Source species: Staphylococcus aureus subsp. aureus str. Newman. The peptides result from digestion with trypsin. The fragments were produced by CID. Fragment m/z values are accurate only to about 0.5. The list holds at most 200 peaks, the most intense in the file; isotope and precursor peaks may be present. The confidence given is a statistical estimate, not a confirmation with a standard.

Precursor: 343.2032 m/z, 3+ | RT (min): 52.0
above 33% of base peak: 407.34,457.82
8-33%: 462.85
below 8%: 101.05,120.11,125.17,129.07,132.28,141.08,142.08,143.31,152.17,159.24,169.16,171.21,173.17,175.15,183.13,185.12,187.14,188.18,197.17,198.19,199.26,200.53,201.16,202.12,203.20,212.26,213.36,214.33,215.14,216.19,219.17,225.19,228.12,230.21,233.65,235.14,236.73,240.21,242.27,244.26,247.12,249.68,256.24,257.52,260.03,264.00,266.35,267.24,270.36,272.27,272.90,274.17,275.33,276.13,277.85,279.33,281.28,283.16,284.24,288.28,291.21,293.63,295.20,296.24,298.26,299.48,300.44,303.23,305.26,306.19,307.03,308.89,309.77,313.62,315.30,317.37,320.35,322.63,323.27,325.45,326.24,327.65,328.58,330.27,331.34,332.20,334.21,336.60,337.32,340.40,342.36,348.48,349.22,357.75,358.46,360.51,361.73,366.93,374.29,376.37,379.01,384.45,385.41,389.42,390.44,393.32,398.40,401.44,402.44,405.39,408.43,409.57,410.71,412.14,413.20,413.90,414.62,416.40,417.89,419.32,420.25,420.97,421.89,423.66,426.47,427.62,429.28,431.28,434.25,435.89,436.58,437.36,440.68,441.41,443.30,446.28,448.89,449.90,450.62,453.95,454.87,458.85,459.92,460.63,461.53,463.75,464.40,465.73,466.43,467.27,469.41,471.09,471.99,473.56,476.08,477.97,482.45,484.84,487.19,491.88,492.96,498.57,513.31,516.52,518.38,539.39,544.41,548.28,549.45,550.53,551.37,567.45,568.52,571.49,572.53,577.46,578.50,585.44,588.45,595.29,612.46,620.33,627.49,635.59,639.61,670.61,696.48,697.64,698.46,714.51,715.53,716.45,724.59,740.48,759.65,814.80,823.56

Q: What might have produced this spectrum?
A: {"ITVFTYKR": 0.99}

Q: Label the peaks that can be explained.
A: 187.14 is a2 | 215.14 is b2 | 357.75 is y5++ | 398.40 is y6-H2O++ | 407.34 is y6++ | 448.89 is y7-H2O++ | 457.82 is y7++

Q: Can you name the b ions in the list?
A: b2.

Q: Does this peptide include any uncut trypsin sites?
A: Yes, 1; the enzyme did not cut after K7.

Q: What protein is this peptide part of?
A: Large ribosomal subunit protein bL21 (rplU, A6QHI9), residues 71 to 78.